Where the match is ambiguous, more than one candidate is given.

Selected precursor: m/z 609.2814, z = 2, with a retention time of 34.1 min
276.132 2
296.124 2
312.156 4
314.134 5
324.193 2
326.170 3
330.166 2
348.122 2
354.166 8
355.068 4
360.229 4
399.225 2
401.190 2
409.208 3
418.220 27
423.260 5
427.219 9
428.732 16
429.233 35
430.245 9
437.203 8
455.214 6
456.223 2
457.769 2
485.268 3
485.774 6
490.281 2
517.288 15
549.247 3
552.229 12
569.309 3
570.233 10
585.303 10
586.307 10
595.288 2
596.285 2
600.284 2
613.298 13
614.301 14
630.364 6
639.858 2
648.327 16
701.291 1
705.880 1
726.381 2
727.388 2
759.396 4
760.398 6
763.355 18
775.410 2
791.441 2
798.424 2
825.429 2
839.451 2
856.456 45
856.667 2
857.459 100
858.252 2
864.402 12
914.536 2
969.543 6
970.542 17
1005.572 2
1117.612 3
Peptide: (-17.03)-QELTDMVWGR, probable
Molecular formula: C53H80N14O17S
Calculated monoisotopic mass: 1216.5547 Da
Share of listed intensity explained: 27%
Bond coverage: 5 of 9
Source protein: Translation initiation factor IF-2 (infB, Q1DAM6)
Residues: 452-461
Organism: Myxococcus xanthus
Annotation: {"LTD-H2O internal": 312.156, "a3": 326.170, "LTD internal": 330.166, "TDM internal": 348.122, "b3": 354.166, "y3-NH3": 401.190, "y3": 418.220, "a4": 427.219, "b4-H2O": 437.203, "b4": 455.214, "y4": 517.288, "b5-H2O": 552.229, "precursor-H2O(2+)": 600.284, "y5": 648.327, "y6": 763.355, "y7": 864.402}
Looks chimeric with: VFIPESLWPK (2+), giving b3 360.229, y3 430.245, y5 630.364, y7 856.456, y8 969.543

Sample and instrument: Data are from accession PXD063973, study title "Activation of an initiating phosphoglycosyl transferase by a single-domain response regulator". Sample: Myxococcus xanthus DK 1622. Recorded for this sample: strain: DK1622 background; material: cells. Protein digestion was performed with trypsin. These are HCD spectra acquired on Orbitrap Exploris 480.